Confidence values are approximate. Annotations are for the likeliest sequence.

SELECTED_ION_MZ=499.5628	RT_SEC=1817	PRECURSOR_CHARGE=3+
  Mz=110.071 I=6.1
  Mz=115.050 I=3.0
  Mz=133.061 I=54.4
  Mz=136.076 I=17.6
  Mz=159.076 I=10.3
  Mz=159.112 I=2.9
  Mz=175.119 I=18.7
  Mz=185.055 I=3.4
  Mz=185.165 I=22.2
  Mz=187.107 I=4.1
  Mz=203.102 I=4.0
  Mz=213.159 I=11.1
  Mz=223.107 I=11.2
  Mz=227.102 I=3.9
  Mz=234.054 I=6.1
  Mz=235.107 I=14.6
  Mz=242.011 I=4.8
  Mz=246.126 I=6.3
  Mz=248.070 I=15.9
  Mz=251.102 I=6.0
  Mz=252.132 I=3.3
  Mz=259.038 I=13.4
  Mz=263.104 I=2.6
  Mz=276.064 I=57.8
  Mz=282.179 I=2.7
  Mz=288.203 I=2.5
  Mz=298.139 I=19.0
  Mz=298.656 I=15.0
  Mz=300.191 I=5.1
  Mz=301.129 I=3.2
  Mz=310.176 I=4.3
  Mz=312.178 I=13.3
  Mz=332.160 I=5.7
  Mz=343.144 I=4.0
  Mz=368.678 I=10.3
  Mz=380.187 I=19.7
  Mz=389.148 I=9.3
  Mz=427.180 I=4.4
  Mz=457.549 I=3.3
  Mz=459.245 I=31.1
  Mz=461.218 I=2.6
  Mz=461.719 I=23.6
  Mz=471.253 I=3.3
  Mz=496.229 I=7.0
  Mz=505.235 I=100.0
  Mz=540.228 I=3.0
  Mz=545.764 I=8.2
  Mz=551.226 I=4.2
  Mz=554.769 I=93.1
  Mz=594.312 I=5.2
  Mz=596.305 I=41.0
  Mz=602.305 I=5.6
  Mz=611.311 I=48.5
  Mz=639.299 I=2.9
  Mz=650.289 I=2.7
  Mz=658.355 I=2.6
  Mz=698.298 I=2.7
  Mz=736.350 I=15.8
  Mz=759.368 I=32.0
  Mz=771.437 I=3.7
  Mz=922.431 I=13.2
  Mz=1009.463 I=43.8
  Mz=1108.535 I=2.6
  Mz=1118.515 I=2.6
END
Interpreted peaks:
imm. H	110.071
imm. Y	136.076
int VS-CO	159.112
y1	175.119
int LV-CO	185.165
int VS	187.107
int LV	213.159
int SY-CO	223.107
a2	248.070
int SY	251.102
b2	276.064
int LVS-H2O	282.179
y4++	298.656
int LVS	300.191
int YH	301.129
y2	312.178
y5++	380.187
b3	389.148
y3	459.245
y10+++	461.218
y6++	461.719
y7-H2O++	496.229
y7++	505.235
y8-H2O++	545.764
int SYYH	551.226
y8++	554.769
y4	596.305
y9-H2O++	602.305
y9++	611.311
y5	759.368
y6	922.431
y7	1009.463
y8	1108.535
Plausible peptides:
  DC(cam)LVSYYHFHR (99%)
Theoretical neutral mass: 1495.6667 Da | Share of listed intensity explained: 75% | Bonds covered: 10 of 10 | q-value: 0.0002 | Neutral mass: 1495.667 Da | Residues the ladder does not order: none

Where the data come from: Sample conditions: run type: standard; material: synthetic tryptic peptide pool. Spectra were recorded on Orbitrap Fusion ETD using HCD fragmentation. Sample: chemically synthesised peptides.